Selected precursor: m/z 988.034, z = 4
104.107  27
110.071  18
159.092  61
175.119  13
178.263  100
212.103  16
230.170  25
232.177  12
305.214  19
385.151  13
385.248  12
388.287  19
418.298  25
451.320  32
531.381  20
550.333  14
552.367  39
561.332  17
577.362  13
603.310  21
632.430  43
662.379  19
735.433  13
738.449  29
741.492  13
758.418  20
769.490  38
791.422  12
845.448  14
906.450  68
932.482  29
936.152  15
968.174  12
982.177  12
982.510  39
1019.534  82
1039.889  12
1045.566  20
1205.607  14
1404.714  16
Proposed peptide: [+304.2071]-NAATEDLWESLESASGK[+304.2071]PIAAVM[+15.9949]NTWTK[+304.2071] (90%)
Calculated mass: 3948.0761 Da | Matched intensity: 39% | Bond coverage: 9 of 27 | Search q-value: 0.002 | Protein match: Puromycin-sensitive aminopeptidase (Npepps, Q11011) | Order not fixed by the main ion series: N1-A3, E9-T25
Identified fragments: {"159.092": "immonium W", "305.214": "intact tag", "451.320": "y(1)", "552.367": "y(2)", "561.332": "b(3)", "577.362": "int(SGK[+304.2071])", "662.379": "b(4)", "738.449": "y(3)", "791.422": "b(5)", "906.450": "b(6)", "1019.534": "b(7)", "1205.607": "b(8)"}

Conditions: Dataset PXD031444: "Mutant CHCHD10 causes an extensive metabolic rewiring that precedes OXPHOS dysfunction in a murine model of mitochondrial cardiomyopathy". Sample origin: Mus musculus. Protease used: trypsin. Peptides were fragmented with HCD and the spectra were recorded on Orbitrap Fusion Lumos.